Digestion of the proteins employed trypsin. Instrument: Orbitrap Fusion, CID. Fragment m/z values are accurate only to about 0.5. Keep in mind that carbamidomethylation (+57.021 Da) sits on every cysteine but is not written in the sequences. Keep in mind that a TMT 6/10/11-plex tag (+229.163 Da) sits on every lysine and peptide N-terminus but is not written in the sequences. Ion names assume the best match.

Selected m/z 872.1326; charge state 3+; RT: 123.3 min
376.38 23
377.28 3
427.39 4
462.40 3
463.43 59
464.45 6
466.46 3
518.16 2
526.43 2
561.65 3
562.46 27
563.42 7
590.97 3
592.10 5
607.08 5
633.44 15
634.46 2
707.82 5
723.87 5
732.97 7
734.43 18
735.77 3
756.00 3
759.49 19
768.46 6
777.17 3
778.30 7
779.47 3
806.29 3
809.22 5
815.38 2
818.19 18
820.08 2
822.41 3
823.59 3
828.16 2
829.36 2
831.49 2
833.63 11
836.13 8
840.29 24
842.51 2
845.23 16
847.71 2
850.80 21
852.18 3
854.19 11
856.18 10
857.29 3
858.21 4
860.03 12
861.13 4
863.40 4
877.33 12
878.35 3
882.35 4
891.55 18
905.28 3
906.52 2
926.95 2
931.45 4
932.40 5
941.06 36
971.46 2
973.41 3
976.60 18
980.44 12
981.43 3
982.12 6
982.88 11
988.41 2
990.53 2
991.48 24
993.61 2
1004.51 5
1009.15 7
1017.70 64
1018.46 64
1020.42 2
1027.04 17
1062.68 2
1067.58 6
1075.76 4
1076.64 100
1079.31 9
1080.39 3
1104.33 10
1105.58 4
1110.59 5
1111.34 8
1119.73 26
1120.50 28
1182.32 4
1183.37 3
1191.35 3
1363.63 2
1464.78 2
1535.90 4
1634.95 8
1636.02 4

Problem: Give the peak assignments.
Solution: 376.38 y1, 463.43 y2, 562.46 y3, 633.44 y4, 734.43 y5, 833.63 y6, 980.44 y7, 756.00 y13 2+, 820.08 y14 2+, 1119.73 y21 2+, 778.30 b6, 877.33 b7, 976.60 b8, 1363.63 b12, 1464.78 b13, 1535.90 b14, 1634.95 b15, 818.19 b15 2+, 891.55 b16 2+, 941.06 b17 2+, 991.48 b18 2+, 1076.64 b20 2+, 1120.50 b21 2+, 1062.68 y8-NH3, 759.49 b14-H2O 2+, 1027.04 b19 2+ or y19 2+, 464.45 y2 isotope, 634.46 y4 isotope, 779.47 b6 isotope, 878.35 b7 isotope, 981.43 y7 isotope, 1636.02 b15 isotope

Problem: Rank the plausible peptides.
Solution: FADGSAVVQSGDTAVM(+15.99)VTAVSK (99%)

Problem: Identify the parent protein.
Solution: Polyribonucleotide nucleotidyltransferase 1, mitochondrial (PNPT1, Q8TCS8), residues 66 to 87.

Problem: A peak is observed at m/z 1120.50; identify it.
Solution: mz=1120.50; ion=b21 2+; description=the first 21 residues (FADGSAVVQSGDTAVMVTAVS), charge 2+

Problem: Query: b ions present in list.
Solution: b6, b7, b8, b12, b13, b14, b15, b16, b17, b18, b20 and b21.

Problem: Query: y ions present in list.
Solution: y1, y2, y3, y4, y5, y6, y7, y13, y14 and y21.